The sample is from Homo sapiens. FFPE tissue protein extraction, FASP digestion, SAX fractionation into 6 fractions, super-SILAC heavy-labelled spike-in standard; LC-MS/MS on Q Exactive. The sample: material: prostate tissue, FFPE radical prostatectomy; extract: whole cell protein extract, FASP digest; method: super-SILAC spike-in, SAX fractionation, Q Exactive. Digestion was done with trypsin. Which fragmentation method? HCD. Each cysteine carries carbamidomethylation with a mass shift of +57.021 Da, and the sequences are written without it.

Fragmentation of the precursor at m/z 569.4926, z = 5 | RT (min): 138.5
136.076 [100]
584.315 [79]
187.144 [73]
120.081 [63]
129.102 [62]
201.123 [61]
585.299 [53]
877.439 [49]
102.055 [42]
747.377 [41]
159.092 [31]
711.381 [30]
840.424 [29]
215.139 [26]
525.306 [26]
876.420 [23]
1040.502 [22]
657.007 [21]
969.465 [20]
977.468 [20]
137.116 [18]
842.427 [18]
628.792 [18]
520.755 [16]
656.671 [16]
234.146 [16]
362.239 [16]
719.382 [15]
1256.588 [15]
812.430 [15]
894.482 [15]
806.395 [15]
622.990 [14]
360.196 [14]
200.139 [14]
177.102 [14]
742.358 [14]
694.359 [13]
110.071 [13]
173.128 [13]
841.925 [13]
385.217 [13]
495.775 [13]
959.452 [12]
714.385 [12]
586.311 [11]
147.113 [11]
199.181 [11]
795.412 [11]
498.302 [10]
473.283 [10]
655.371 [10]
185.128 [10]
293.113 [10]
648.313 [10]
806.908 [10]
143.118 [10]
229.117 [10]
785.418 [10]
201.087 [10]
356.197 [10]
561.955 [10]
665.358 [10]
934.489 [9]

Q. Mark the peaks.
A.
- 136.076: imm. Y
- 584.315: b5
- 187.144: internal TI-CO
- 129.102: y1-H2O
- 201.123: a2
- 585.299: y15+++
- 877.439: y15++
- 102.055: imm. E
- 747.377: b6
- 159.092: imm. W
- 711.381: y5
- 840.424: y6
- 215.139: internal TI
- 525.306: y4
- 876.420: b7
- 1040.502: y8
- 657.007: y17+++ iso1
- 969.465: y7
- 977.468: b8
- 842.427: y14++ iso1
- 628.792: y10++
- 520.755: y8++
- 656.671: y17+++
- 234.146: y2
- 362.239: y3
- 719.382: a6
- 1256.588: y10
- 806.395: y13++
- 622.990: y16+++
- 200.139: internal AK
- 742.358: y12++
- 694.359: y5-NH3
- 841.925: y14++
- 385.217: b3
- 959.452: b8-H2O
- 147.113: y1
- 185.128: internal IA
- 293.113: internal YE
- 229.117: b2
- 785.418: b14-H2O++
- 201.087: internal EA
- 356.197: y5++

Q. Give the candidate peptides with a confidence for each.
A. {"DIRAQYETIAAKNISEAEEWYKSK": "secure"}

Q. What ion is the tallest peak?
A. The ion imm. Y accounts for m/z 136.076: the immonium ion of tyrosine.